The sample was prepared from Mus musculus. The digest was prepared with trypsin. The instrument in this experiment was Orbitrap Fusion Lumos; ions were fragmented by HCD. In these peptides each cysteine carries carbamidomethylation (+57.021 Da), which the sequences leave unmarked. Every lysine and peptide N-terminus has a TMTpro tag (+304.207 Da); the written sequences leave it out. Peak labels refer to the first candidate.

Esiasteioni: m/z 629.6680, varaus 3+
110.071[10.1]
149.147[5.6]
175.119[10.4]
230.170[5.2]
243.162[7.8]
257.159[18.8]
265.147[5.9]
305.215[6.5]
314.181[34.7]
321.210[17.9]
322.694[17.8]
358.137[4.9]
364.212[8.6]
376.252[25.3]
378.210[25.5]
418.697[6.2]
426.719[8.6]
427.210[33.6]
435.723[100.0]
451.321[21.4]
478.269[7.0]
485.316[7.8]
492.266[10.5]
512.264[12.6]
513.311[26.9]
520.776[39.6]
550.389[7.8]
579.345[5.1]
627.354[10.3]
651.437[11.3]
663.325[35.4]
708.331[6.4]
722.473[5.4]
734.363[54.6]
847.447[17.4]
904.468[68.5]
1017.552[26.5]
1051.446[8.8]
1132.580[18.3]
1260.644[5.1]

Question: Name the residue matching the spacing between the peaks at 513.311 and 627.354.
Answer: Measured gap 114.043 versus residue mass 114.043: a match to asparagine (N).

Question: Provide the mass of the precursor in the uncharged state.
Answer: M = (m/z − 1.00728) × 3 = 1885.982 Da.

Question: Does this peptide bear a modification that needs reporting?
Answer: No, none.

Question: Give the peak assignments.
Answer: 175.119 y1 | 663.325 y6 | 734.363 y7 | 847.447 y8 | 904.468 y9 | 1017.552 y10 | 1132.580 y11 | 1260.644 y12 | 376.252 b1 | 513.311 b2 | 257.159 b2²⁺ | 627.354 b3 | 314.181 b3²⁺ | 378.210 b4²⁺ | 435.723 b5²⁺ | 492.266 b6²⁺ | 520.776 b7²⁺ | 426.719 b5-H2O²⁺ | 427.210 b5-NH3²⁺ | 512.264 b7-NH3²⁺ | 485.316 a2 | 358.137 NQD internal | 110.071 imm(H) | 305.215 cleaved tag

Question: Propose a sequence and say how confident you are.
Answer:
- AHNQDLGLAGSCLAR, probability 0.99

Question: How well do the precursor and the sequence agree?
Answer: The error is +3.6 ppm relative to the theoretical m/z of 629.6657.

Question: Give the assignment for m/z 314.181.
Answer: The ion b3²⁺ accounts for m/z 314.181: the first 3 residues (AHN), charge 2+.

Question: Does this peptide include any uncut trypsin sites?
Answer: No site was missed.